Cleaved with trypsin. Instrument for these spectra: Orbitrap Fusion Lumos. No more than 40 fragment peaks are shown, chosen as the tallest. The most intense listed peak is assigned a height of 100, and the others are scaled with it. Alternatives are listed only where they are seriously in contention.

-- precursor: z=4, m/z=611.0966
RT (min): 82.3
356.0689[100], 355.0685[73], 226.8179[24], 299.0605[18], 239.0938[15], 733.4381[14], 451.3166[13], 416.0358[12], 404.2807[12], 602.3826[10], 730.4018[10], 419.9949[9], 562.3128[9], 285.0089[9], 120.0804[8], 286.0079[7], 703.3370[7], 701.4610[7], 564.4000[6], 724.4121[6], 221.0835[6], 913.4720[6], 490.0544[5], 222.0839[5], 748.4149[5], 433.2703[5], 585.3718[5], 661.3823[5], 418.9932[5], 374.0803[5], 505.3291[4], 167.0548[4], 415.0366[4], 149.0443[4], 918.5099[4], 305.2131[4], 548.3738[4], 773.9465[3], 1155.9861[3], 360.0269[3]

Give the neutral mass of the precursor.
2440.357 Da, the result of (m/z minus 1.00728) times 4.

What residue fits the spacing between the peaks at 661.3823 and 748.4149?
The distance between the peaks is 87.0326, which fits the residue mass of serine (S), 87.0320.

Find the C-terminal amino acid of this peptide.
Lysine (K).

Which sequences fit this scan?
[TMTpro]-QEVSFVYDNQLLHLK[TMTpro]
Match confidence: very high

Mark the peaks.
120.0804 imm. F; 305.2131 cleaved tag; 433.2703 b1; 451.3166 y1; 562.3128 b2; 564.4000 y2; 585.3718 y7++; 661.3823 b3; 701.4610 y3; 724.4121 y9++; 730.4018 b4-H2O; 748.4149 b4; 773.9465 y10++

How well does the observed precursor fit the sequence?
Computed m/z 611.0976, giving -1.6 ppm error.

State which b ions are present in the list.
b1, b2, b3 and b4.

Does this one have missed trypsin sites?
Missed sites: 0.

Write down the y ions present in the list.
y1, y2, y3, y7, y9 and y10.